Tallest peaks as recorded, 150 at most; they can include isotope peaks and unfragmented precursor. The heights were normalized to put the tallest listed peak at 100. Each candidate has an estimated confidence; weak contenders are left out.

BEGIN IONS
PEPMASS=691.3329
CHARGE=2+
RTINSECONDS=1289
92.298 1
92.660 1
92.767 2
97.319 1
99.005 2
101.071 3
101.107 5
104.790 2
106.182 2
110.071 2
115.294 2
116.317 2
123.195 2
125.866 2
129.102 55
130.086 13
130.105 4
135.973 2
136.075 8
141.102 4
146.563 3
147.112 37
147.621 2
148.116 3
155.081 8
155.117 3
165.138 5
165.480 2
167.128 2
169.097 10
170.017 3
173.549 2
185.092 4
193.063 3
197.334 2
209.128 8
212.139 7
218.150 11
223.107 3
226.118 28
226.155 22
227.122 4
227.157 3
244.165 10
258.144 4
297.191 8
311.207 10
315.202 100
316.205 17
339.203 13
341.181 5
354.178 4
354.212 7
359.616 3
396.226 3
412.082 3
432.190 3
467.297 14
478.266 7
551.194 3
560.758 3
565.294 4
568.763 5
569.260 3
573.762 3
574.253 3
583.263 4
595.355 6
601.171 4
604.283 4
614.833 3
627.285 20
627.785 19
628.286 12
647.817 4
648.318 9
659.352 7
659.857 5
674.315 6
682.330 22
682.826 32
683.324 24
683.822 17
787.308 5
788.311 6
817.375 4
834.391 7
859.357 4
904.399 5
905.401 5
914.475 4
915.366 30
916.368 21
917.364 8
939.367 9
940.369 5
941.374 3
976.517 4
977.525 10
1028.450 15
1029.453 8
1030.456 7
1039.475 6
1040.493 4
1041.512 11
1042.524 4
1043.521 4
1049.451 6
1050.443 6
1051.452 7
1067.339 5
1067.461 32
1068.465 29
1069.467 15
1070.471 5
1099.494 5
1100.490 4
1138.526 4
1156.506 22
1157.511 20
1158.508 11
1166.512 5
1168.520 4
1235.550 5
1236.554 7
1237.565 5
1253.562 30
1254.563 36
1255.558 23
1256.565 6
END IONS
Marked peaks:
101.107: a1
129.102: y1-H2O
130.086: y1-NH3
130.105: y1-H2O 13C
136.075: Y immonium
141.102: internal-PA-CO
147.112: y1
148.116: y1 13C
155.081: internal-PG
169.097: internal-PA
209.128: b2-NH3
218.150: y2
226.118: internal-PGA
226.155: b2
227.122: internal-PGA 13C
227.157: b2 13C
297.191: y3-H2O
315.202: y3
316.205: y3 13C
339.203: internal-PGAI
354.212: b4
396.226: internal-PGAIG
467.297: b5
478.266: y4
565.294: y5
574.253: b11-NH3^2+
595.355: b7
627.285: y12^2+
627.785: y12^2+ 13C
628.286: y12^2+ 13C2
682.330: p-H2O^2+
682.826: p-H2O^2+ 13C
683.324: p-H2O^2+ 13C2
683.822: p-H2O^2+ 13C3
787.308: y6
817.375: b8
904.399: b9
905.401: b9 13C
915.366: y8
916.368: y8 13C
917.364: y8 13C2
1028.450: y9
1029.453: y9 13C
1030.456: y9 13C2
1049.451: b10-H2O
1050.443: b10-NH3
1051.452: b10-NH3 13C
1067.461: b10
1068.465: b10 13C
1069.467: b10 13C2
1070.471: b10 13C3
1099.494: y10
1100.490: y10 13C
1156.506: y11
1157.511: y11 13C
1158.508: y11 13C2
1235.550: b12
1253.562: y12
1254.563: y12 13C
1255.558: y12 13C2
1256.565: y12 13C3
Top hit: KPGAIGAC[Cysteinyl]SYPAK - 0.90
Mods: cysteinylation on C8
Monoisotopic mass: 1380.6530 Da
Precursor mass error: -1.3 ppm
Intensity explained: 76%
Cleavages seen: 11 of 12
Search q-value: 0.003
Source protein: Large ribosomal subunit protein uL3 (rplC, A0A0S3UJT6)
Protein's organism: Prevotella intermedia
Order taken from the database: G6-A7

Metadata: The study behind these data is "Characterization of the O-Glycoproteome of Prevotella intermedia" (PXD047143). The sample originates from Prevotella intermedia ATCC 25611 = DSM 20706. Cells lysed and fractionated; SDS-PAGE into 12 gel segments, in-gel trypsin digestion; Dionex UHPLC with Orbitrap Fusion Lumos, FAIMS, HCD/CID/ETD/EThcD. Sample conditions: strain: ATCC 25611. The protease used was trypsin. Spectra were acquired on Orbitrap Fusion Lumos.